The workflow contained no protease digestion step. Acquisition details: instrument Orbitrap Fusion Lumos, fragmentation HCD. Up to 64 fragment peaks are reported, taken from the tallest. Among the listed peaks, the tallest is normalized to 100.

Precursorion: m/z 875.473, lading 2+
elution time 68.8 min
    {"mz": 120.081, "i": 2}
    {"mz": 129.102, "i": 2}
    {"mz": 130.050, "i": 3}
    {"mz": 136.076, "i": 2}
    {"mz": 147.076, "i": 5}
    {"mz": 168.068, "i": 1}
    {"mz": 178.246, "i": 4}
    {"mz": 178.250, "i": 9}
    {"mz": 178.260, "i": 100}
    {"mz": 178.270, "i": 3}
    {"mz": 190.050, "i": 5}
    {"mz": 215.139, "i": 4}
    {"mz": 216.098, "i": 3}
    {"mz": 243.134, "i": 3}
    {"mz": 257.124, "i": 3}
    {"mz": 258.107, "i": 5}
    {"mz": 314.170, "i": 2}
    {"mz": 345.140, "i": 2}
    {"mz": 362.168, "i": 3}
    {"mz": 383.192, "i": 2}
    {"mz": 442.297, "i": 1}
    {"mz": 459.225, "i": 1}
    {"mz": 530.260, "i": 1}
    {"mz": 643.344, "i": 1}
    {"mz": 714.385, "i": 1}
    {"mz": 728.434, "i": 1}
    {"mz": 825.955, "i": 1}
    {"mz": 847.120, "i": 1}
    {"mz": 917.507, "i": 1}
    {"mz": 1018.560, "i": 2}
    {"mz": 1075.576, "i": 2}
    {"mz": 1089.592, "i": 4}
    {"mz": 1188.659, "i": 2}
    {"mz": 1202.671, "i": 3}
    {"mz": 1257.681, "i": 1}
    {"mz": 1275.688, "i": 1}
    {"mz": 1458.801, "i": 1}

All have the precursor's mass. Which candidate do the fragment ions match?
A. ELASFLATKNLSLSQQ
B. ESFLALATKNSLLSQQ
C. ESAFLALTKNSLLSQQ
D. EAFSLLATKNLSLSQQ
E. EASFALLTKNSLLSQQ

Choice A (ELASFLATKNLSLSQQ). A count of matched b and y ions gives 11 for A, 8 for B, 7 for C, 9 for D and 6 for E.

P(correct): 0.99
Matched peaks: {"120.081": "imm(F)", "130.050": "y1-NH3", "147.076": "y1", "215.139": "a2", "243.134": "b2", "257.124": "y2-H2O", "258.107": "y2-NH3", "314.170": "b3", "345.140": "y3-NH3", "362.168": "y3", "383.192": "b4-H2O", "530.260": "b5-H2O", "643.344": "b6-H2O", "714.385": "b7-H2O", "917.507": "y8", "1018.560": "y9", "1075.576": "b10", "1089.592": "y10", "1188.659": "b11", "1202.671": "y11", "1257.681": "b12-H2O", "1275.688": "b12", "1458.801": "b14-NH3"}